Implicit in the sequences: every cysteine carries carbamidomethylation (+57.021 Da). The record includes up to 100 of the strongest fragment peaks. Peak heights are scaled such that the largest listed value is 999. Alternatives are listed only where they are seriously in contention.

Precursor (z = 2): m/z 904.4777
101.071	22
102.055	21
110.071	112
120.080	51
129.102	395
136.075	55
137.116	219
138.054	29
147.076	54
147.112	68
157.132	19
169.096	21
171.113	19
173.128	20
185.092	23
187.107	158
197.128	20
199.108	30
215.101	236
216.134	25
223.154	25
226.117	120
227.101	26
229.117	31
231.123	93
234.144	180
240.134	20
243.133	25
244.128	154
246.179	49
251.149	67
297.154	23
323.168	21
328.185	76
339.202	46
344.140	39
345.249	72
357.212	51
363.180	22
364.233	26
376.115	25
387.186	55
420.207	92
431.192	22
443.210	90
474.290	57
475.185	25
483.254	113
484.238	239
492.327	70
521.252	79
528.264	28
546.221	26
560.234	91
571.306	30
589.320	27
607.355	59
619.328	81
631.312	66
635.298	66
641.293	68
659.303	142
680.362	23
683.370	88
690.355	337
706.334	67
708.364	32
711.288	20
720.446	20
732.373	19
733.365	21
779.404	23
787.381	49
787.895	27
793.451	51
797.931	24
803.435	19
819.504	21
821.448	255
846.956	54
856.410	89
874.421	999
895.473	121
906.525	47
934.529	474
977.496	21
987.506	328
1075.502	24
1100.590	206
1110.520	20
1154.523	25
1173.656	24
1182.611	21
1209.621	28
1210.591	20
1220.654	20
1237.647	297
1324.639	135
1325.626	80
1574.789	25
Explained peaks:
147.11 → y1
234.14 → y2
420.21 → y4
521.25 → y5
635.30 → y6
706.33 → y7
874.42 → y9
987.51 → y10
1100.59 → y11
1237.65 → y12
619.33 → y12^2
683.37 → y13^2
846.96 → y16^2
215.10 → b2
328.19 → b3
443.21 → b4
571.31 → b5
708.36 → b6
821.45 → b7
934.53 → b8
1173.66 → b11
129.10 → y1-H2O
216.13 → y2-H2O
856.41 → y9-H2O
732.37 → y14-NH3^2
690.36 → b6-H2O
803.44 → b7-H2O
187.11 → a2
793.45 → a7
895.47 → precursor-H2O^2
169.10 → internal PA
223.15 → internal HL-CO
229.12 → internal LD
240.13 → internal PAA
244.13 → internal DK
251.15 → internal HL
357.21 → internal LDK
364.23 → internal HLI
492.33 → internal KHLI
102.06 → Imm-E
110.07 → Imm-H
Peptide matches:
* DVLDKHLIPAANTGESK [very strong, 99%]
Mods: none
Formula: C78H130N22O27
Calculated mass: 1806.9476 Da
Mass error: -3.7 ppm
Matched intensity: 67%
Bonds covered: 14 of 16
Protein: 14-3-3 protein epsilon (YWHAE, P62258)
Position in protein: 102-118
Taxon: Homo sapiens
Order taken from the database: P9-A10, G14-E15

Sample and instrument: Origin (species): Homo sapiens. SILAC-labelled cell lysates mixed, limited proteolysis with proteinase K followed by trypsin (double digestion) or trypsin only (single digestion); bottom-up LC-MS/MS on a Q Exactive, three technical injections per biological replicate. Recorded for this sample: material: cell lysate; method: SILAC, Q Exactive; silac pair: MCF-10A vs MCF-7. Note that fragmentation was by HCD.